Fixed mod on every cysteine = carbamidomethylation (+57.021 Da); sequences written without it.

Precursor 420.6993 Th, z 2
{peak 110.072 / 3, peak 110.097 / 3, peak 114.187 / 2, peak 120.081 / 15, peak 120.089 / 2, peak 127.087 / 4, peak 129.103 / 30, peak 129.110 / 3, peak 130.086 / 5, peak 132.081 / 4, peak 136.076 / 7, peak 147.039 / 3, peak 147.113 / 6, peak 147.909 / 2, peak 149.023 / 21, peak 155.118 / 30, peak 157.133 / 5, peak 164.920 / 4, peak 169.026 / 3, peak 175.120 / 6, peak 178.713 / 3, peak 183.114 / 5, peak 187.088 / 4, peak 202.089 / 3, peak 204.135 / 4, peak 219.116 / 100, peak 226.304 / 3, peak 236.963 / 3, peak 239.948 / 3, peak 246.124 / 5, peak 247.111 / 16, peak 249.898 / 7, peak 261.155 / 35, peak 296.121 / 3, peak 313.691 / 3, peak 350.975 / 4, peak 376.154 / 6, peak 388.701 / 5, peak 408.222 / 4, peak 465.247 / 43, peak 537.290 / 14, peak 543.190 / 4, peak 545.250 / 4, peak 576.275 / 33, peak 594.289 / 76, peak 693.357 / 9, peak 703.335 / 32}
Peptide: M[Oxidation]VEGFGGK - near certain, 99%
Modifications: oxidation on M1; Molecular formula: C36H57N9O12S; Mass error: -0.8 ppm; Share of listed intensity explained: 66%; Cleavages seen: 7 of 7; Protein match: Organic solute transporter subunit alpha (SLC51A, Q86UW1); Residues: 134-141; Order not fixed by the main ion series: none
Assignments:
{peak 110.072 / 3 (?), peak 110.097 / 3 (?), peak 114.187 / 2 (?), peak 120.081 / 15 (F immonium), peak 120.089 / 2 (?), peak 127.087 / 4 (?), peak 129.103 / 30 (y1-H2O+), peak 129.110 / 3 (?), peak 130.086 / 5 (y1-NH3+), peak 132.081 / 4 (?), peak 136.076 / 7 (?), peak 147.039 / 3 (?), peak 147.113 / 6 (y1+), peak 147.909 / 2 (?), peak 149.023 / 21 (?), peak 155.118 / 30 (?), peak 157.133 / 5 (?), peak 164.920 / 4 (?), peak 169.026 / 3 (?), peak 175.120 / 6 (?), peak 178.713 / 3 (?), peak 183.114 / 5 (b2-CH4SO+), peak 187.088 / 4 (?), peak 202.089 / 3 (?), peak 204.135 / 4 (y2+), peak 219.116 / 100 (a2+), peak 226.304 / 3 (?), peak 236.963 / 3 (?), peak 239.948 / 3 (?), peak 246.124 / 5 (?), peak 247.111 / 16 (b2+), peak 249.898 / 7 (?), peak 261.155 / 35 (y3+), peak 296.121 / 3 (?), peak 313.691 / 3 (?), peak 350.975 / 4 (?), peak 376.154 / 6 (b3+), peak 388.701 / 5 (parent-CH4SO++), peak 408.222 / 4 (y4+), peak 465.247 / 43 (y5+), peak 537.290 / 14 (?), peak 543.190 / 4 (?), peak 545.250 / 4 (?), peak 576.275 / 33 (y6-H2O+), peak 594.289 / 76 (y6+), peak 693.357 / 9 (y7+), peak 703.335 / 32 (?)}

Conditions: Organism: Homo sapiens. Peptide fragmentation: HCD.